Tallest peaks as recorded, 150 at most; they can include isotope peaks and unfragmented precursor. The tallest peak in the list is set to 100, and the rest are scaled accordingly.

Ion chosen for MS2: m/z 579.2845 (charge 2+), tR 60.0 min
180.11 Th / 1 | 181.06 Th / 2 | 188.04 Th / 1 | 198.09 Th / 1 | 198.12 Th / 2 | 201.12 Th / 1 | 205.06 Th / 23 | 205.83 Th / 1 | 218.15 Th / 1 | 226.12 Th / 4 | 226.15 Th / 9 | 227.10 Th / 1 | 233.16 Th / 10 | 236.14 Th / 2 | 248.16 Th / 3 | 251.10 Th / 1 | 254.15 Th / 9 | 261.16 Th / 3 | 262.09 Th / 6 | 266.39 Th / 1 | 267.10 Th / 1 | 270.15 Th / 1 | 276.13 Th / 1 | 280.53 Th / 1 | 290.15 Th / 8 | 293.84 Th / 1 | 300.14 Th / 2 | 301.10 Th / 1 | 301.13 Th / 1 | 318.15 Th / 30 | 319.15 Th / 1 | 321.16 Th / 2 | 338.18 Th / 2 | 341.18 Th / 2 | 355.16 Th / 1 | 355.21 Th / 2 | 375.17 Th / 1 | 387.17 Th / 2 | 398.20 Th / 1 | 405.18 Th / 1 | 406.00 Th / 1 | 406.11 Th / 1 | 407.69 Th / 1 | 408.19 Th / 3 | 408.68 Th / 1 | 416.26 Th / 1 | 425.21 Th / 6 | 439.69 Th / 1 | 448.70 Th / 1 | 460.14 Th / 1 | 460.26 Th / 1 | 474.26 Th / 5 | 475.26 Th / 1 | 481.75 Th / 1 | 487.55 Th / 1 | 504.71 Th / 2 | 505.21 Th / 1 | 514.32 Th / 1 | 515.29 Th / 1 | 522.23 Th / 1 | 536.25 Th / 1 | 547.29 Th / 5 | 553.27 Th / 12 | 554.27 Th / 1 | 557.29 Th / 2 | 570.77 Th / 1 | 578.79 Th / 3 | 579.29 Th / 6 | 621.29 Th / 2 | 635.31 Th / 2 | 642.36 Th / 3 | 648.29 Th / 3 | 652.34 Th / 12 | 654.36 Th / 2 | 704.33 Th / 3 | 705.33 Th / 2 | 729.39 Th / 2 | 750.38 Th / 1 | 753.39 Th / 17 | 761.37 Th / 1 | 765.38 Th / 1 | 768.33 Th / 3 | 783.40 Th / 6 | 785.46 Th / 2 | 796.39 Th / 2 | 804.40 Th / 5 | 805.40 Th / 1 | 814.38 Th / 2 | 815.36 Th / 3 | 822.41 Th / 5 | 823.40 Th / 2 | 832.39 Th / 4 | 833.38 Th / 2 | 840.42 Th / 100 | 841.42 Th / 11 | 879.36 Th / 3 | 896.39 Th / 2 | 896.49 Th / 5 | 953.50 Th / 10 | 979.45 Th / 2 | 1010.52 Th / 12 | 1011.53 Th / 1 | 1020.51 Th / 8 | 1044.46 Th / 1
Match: M(ox)GISTVQSYR
Confidence in the match: very strong, 99%
Molecular formula: C48H80N14O17S | Theoretical neutral mass: 1156.5547 Da | Cleavages seen: 8 of 9 | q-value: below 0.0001 | From protein: Glutamate synthase [NADPH] large chain (gltB, Q8KFC6) | Location: 740-749 | Precursor neutral mass: 1156.554 Da
Annotated peaks: 338.18 is y2, 425.21 is y3, 553.27 is y4, 652.34 is y5, 753.39 is y6, 840.42 is y7, 953.50 is y8, 1010.52 is y9, 205.06 is b2, 318.15 is b3, 405.18 is b4, 321.16 is y2-NH3, 408.19 is y3-NH3, 536.25 is y4-NH3, 635.31 is y5-NH3, 822.41 is y7-H2O, 823.40 is y7-NH3, 254.15 is b3-CH4SO, 300.14 is b3-H2O, 341.18 is b4-CH4SO, 387.17 is b4-H2O, 290.15 is a3, 547.29 is precursor-CH4SO++, 570.77 is precursor-NH3++, 201.12 is int(IS), 251.10 is int(SY), 319.15 is b3 isotope, 554.27 is y4 isotope, 841.42 is y7 isotope, 1011.53 is y9 isotope
Another precursor seems to contribute: IFQM(ox)M(ox)PETK, charge 2, m/z 578.77; its peaks: 248.16 is y2, 261.16 is b2, 474.26 is y4, 621.29 is y5, 768.33 is y6, 896.39 is y7

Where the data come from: Source species: Chlorobaculum tepidum TLS. The protease used was trypsin. Fragmented using HCD.